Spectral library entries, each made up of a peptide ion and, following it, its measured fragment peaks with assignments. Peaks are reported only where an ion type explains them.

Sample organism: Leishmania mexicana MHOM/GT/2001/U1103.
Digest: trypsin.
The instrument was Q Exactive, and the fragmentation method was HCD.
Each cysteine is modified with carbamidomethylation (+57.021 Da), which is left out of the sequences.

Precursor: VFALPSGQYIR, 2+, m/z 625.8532
185.092,0.029 = int PS
191.119,0.017 = int FA-CO
219.114,0.048 = int FA
219.149,0.444 = a2
242.112,0.023 = int PSG
247.144,0.795 = b2
249.160,0.334 = int YI-CO
273.120,0.032 = int SGQ
277.155,0.032 = int YI
288.202,0.082 = y2
318.181,0.377 = b3
370.171,0.096 = int PSGQ
533.235,0.034 = int PSGQY
636.347,0.042 = y5
723.381,0.144 = y6
803.411,0.081 = y7-NH3
820.432,1.000 = y7
933.515,0.122 = y8
1004.548,0.265 = y9
1151.610,0.028 = y10
Estimated confidence: 90%